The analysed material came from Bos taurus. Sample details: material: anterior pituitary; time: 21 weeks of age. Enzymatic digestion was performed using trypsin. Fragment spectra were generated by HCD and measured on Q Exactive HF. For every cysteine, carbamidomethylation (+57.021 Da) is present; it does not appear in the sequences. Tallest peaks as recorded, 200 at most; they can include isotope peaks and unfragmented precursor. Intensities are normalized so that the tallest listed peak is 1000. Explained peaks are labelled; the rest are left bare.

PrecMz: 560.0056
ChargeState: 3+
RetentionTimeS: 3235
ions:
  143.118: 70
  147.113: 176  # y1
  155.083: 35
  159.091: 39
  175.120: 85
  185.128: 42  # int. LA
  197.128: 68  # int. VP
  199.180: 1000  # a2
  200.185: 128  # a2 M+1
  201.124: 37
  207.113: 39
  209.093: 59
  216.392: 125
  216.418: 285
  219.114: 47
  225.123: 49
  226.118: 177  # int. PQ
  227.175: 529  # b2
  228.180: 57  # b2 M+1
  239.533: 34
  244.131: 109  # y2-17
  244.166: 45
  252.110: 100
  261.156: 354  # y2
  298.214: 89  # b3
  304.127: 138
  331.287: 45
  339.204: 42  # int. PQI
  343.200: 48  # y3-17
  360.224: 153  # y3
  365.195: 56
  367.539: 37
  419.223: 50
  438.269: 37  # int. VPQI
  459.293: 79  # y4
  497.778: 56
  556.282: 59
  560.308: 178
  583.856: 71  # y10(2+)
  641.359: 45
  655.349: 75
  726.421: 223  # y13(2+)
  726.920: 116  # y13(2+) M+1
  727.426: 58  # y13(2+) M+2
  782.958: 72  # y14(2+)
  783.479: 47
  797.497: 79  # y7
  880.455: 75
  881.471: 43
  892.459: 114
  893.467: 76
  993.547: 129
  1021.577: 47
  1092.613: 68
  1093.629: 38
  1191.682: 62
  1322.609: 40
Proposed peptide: ILAVDNRVPQIVVNK
Estimated probability: 0.99
Modifications: none
Elemental formula: C75H132N22O21
Calculated monoisotopic mass: 1676.9937 Da
Mass error: +0.7 ppm
Explained intensity: 59%
Bond coverage: 9 of 14
Precursor neutral mass: 1676.995 Da
Order taken from the database: V4-D5, N6-V8, P9-I11